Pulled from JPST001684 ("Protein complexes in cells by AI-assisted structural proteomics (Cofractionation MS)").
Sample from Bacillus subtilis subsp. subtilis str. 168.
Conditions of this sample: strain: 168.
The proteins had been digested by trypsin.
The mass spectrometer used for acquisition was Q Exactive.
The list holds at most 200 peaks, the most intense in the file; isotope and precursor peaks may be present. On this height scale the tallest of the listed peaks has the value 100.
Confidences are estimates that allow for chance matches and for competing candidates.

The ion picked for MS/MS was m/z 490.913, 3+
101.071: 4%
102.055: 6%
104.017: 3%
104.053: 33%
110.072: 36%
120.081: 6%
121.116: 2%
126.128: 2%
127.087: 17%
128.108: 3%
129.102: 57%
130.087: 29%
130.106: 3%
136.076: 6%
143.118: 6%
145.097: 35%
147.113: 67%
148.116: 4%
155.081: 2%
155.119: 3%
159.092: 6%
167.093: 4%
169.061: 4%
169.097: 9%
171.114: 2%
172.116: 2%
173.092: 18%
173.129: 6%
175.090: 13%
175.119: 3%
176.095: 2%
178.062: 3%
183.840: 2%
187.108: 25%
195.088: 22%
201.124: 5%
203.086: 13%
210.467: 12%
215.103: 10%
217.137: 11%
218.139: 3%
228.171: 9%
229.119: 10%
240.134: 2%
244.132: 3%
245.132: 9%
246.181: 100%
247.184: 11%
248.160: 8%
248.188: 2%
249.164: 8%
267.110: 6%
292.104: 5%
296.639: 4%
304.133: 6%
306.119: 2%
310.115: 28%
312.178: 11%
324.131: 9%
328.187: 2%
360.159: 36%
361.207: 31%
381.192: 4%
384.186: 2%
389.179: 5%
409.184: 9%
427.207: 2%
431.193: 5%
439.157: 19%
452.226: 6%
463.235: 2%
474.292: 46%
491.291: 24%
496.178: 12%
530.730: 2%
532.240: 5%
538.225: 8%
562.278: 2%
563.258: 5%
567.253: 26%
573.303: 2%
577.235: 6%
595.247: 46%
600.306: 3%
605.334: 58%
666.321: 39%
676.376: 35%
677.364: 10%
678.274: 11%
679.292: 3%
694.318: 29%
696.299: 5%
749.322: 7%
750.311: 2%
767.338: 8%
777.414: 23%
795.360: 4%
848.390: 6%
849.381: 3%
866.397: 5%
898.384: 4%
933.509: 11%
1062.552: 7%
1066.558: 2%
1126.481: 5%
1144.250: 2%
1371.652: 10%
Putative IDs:
- VDGHEGVTAMIDVK, probability 99%
PTMs: none; Elemental formula: C62H103N17O22S; Calculated mass: 1469.7184 Da; Share of listed intensity explained: 80%; Species: Bacillus subtilis; Residues the ladder does not order: none
Peaks accounted for:
* 246.181 = y2
* 147.113 = y1
* 605.334 = y5
* 129.102 = y1-H2O
* 474.292 = y4
* 595.247 = b6
* 666.321 = a7
* 360.159 = internal MID
* 110.072 = imm(H)
* 145.097 = internal TA-CO
* 676.376 = y6
* 104.053 = imm(M)
* 361.207 = y3
* 694.318 = b7
* 130.087 = y1-NH3
* 310.115 = internal DGH
* 567.253 = a6
* 187.108 = a2
* 777.414 = y7
* 195.088 = internal GH
* 439.157 = internal DGHE
* 173.092 = internal TA
* 203.086 = internal AM
* 175.090 = internal AM-CO
* 217.137 = internal MI-CO
* 933.509 = y9
* 247.184 = y2 isotope
* 215.103 = b2
* 1371.652 = y13
* 229.119 = internal ID
* 228.171 = y2-H2O
* 409.184 = b4
* 245.132 = internal MI
* 324.131 = internal GHE
* 538.225 = b5
* 1062.552 = y10
* 848.390 = b9-H2O
* 577.235 = b6-H2O
* 267.110 = internal HE
* 173.129 = internal VT-CO
* 304.133 = internal TAM
* 102.055 = imm(E)
* 431.193 = internal AMID
* 866.397 = b9
* 201.124 = internal VT
* 389.179 = b8-H2O²⁺
* 795.360 = b8
* 167.093 = internal GH-CO
* 148.116 = y1 isotope
* 218.139 = internal MI-CO isotope
* 130.106 = y1-H2O isotope
* 600.306 = y11²⁺
* 244.132 = a3
* 248.188 = y2 2nd isotope
* 306.119 = internal GHE-H2O
* 176.095 = internal AM-CO isotope
* 328.187 = internal IDV
* 155.081 = internal TA-H2O